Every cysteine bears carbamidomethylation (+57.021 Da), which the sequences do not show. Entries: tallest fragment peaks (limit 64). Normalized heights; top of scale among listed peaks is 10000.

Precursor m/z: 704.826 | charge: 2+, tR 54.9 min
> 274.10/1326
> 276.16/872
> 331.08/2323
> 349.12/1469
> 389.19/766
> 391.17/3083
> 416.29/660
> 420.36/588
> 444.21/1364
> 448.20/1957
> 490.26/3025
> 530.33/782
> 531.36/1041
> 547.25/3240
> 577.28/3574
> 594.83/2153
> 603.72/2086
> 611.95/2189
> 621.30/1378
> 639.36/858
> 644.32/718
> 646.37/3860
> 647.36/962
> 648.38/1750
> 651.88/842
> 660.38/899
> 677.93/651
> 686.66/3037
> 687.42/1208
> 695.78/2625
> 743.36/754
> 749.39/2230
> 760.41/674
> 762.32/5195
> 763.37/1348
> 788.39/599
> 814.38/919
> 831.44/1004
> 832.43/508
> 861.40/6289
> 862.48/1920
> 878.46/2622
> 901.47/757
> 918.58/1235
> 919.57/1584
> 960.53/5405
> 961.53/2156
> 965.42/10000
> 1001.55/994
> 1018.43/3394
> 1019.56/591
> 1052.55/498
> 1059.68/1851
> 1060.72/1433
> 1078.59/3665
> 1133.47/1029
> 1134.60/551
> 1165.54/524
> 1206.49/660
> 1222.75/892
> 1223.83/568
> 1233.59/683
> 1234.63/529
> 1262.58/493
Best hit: MAQISEQMVDEK
Chance of being right: 99%
Other contenders: nothing close
Modified residues: none | Formula: C57H97N15O22S2 | Intensity explained: 51% | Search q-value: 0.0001 | Protein's organism: Bacillus subtilis
Assignments:
> 274.10/1326 = unassigned
> 276.16/872 = y2
> 331.08/2323 = b3
> 349.12/1469 = unassigned
> 389.19/766 = unassigned
> 391.17/3083 = y3
> 416.29/660 = a4
> 420.36/588 = unassigned
> 444.21/1364 = b4
> 448.20/1957 = unassigned
> 490.26/3025 = y4
> 530.33/782 = unassigned
> 531.36/1041 = b5
> 547.25/3240 = unassigned
> 577.28/3574 = unassigned
> 594.83/2153 = y10-H2O 2+
> 603.72/2086 = y10 2+
> 611.95/2189 = unassigned
> 621.30/1378 = y5
> 639.36/858 = y11 2+
> 644.32/718 = unassigned
> 646.37/3860 = unassigned
> 647.36/962 = unassigned
> 648.38/1750 = unassigned
> 651.88/842 = unassigned
> 660.38/899 = b6
> 677.93/651 = unassigned
> 686.66/3037 = unassigned
> 687.42/1208 = unassigned
> 695.78/2625 = prec-H2O 2+
> 743.36/754 = unassigned
> 749.39/2230 = y6
> 760.41/674 = a7
> 762.32/5195 = unassigned
> 763.37/1348 = unassigned
> 788.39/599 = b7
> 814.38/919 = unassigned
> 831.44/1004 = unassigned
> 832.43/508 = unassigned
> 861.40/6289 = y7-NH3
> 862.48/1920 = y7-NH3 isotope
> 878.46/2622 = y7
> 901.47/757 = b8-H2O
> 918.58/1235 = unassigned
> 919.57/1584 = unassigned
> 960.53/5405 = unassigned
> 961.53/2156 = unassigned
> 965.42/10000 = y8
> 1001.55/994 = b9-NH3
> 1018.43/3394 = b9
> 1019.56/591 = b9 isotope
> 1052.55/498 = unassigned
> 1059.68/1851 = unassigned
> 1060.72/1433 = unassigned
> 1078.59/3665 = y9
> 1133.47/1029 = b10
> 1134.60/551 = b10 isotope
> 1165.54/524 = unassigned
> 1206.49/660 = y10
> 1222.75/892 = unassigned
> 1223.83/568 = unassigned
> 1233.59/683 = unassigned
> 1234.63/529 = unassigned
> 1262.58/493 = b11

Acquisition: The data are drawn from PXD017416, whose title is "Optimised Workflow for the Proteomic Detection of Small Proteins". Source species: Bacillus subtilis subsp. subtilis str. 168. Sample details: strain: 168 trp+; material: cells; extract: trypsin digest; method: LTQ Orbitrap Elite, CID. The protease used was trypsin. For these spectra the fragmentation method was CID. Fragment m/z values are accurate only to about 0.5.